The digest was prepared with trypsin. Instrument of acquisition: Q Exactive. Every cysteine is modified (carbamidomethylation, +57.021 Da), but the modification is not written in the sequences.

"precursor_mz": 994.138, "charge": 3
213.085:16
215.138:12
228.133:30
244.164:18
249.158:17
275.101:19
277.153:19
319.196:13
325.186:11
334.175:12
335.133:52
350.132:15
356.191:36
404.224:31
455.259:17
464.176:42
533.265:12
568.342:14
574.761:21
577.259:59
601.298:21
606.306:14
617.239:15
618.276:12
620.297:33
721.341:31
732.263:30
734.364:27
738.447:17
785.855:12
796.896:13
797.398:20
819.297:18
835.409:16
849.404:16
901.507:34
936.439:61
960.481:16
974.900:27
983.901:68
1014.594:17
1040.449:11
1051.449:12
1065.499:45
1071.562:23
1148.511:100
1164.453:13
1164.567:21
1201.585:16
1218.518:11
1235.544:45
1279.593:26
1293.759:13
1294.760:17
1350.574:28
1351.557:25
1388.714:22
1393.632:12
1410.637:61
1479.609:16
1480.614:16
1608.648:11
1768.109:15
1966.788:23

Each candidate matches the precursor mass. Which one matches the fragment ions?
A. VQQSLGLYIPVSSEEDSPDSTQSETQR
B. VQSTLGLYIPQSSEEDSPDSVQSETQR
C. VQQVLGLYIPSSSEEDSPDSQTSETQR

C (VQQVLGLYIPSSSEEDSPDSQTSETQR). Matched b and y fragment ions: 15 for A, 4 for B and 24 for C.

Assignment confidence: 0.99
Assigned peaks: [(404.22, "y3"), (533.27, "y4"), (620.30, "y5"), (721.34, "y6"), (849.40, "y7"), (936.44, "y8"), (1051.45, "y9"), (1148.51, "y10"), (574.76, "y10^2"), (1235.54, "y11"), (618.28, "y11^2"), (1350.57, "y12"), (1479.61, "y13"), (1608.65, "y14"), (1966.79, "y18"), (983.90, "y18^2"), (1040.45, "y19^2"), (228.13, "b2"), (356.19, "b3"), (455.26, "b4"), (568.34, "b5"), (738.45, "b7"), (901.51, "b8"), (1014.59, "b9"), (1218.52, "y11-NH3"), (974.90, "y18-H2O^2"), (213.09, "int PD"), (249.16, "int LY-CO"), (277.15, "int LY"), (334.18, "int GLY"), (617.24, "int PSSSEE"), (1480.61, "y13 13C")]